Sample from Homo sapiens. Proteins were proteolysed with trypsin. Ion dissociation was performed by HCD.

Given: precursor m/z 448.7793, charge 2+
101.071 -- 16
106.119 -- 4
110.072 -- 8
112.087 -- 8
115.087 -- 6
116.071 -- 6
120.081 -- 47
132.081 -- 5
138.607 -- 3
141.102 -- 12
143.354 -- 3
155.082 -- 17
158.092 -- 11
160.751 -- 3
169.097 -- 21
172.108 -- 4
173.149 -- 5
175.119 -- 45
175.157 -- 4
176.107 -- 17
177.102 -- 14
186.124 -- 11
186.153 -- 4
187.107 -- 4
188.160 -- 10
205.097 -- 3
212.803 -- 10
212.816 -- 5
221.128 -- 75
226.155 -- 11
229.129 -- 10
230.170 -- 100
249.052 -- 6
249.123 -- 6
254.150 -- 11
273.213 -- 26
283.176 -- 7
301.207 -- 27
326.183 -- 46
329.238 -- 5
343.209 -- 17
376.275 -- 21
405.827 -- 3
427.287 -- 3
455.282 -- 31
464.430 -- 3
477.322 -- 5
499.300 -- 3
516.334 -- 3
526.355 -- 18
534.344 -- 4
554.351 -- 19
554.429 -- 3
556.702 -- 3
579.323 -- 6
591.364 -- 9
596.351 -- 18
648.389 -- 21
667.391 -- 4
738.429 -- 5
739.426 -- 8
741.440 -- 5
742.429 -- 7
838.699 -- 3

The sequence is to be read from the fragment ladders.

The precursor, m/z 448.7793 with charge state 2+, has neutral mass 895.544 Da.

From a start of water plus a proton (19.018), the y ions read from the C-terminal end:
y1 175.119: +156.101 = R
y3 343.209: +168.090 = a mass that would fit A + P
y ion 499.300: +156.091 = a mass that would fit R, or G + V
y ion 596.351: +97.051 = P
Last y -> MH+ (whole peptide): 300.20 = A with the terminal +229.16

b ladder (N-terminus first), start = proton (1.007):
b1 301.207: +300.200 = A with the terminal +229.16
b3 455.282: +154.075 = a mass that would fit G + P
b4 554.351: +99.069 = V
Spacing between the final b ion and MH+ minus water: 324.19 = an unassigned stretch

Between the cleavages of b 455.282 and y 499.300, by the precursor mass: 57.02 = G

From these steps alone: [TMT6plex]-APGV[gap 168.090]R.

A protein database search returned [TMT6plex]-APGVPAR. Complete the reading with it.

- PA: calculated 168.090, observed 168.090
Peptide mass: 895.544 Da (calculated).

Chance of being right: 90%
Marked peaks: imm(R-NH3) 112.087, y(1)-NH3 158.092, y(1) 175.119, y(2)-NH3 229.129, tag ion 230.170, PGV internal 254.150, a(1) 273.213, b(1) 301.207, y(3)-NH3 326.183, y(3) 343.209, a(3) 427.287, b(3) 455.282, y(5) 499.300, a(4) 526.355, b(4) 554.351, y(6)-NH3 579.323, y(6) 596.351